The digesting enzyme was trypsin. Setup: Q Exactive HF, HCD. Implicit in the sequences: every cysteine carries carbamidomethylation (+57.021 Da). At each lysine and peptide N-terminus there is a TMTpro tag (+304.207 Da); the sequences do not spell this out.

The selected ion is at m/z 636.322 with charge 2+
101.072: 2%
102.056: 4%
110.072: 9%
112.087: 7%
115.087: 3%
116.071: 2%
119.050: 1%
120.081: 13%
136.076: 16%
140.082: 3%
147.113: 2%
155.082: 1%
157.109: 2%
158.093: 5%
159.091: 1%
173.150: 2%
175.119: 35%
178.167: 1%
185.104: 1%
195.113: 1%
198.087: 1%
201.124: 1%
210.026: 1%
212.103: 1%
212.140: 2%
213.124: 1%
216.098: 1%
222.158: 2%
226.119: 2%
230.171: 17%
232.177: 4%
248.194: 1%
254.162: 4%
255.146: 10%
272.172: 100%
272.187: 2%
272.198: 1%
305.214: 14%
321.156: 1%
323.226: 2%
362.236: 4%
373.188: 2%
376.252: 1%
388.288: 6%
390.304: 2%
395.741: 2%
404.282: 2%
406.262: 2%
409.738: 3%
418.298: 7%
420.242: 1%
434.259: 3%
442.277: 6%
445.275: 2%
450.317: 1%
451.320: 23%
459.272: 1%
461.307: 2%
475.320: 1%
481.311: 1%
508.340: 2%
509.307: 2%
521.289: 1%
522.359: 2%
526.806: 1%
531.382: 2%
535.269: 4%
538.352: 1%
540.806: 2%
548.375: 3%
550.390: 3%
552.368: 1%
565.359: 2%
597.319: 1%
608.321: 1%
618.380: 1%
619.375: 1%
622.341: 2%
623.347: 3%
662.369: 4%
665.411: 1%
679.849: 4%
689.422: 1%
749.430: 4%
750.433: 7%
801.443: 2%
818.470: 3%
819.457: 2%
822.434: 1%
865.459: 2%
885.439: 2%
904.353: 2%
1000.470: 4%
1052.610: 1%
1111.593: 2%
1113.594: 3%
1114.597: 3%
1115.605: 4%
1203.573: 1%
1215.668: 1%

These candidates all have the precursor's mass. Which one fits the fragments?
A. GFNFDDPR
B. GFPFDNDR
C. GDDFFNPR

Answer: A
Count the b and y ions that match: 7 for A, 3 for B and 4 for C.

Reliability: 95%
Labelled peaks:
112.087 imm. R-NH3
120.081 imm. F
157.109 y1-H2O
158.093 y1-NH3
175.119 y1
254.162 y2-H2O
255.146 y2-NH3
272.172 y2
305.214 cleaved tag
362.236 b1
481.311 a2
509.307 b2
623.347 b3
885.439 b5
1000.470 b6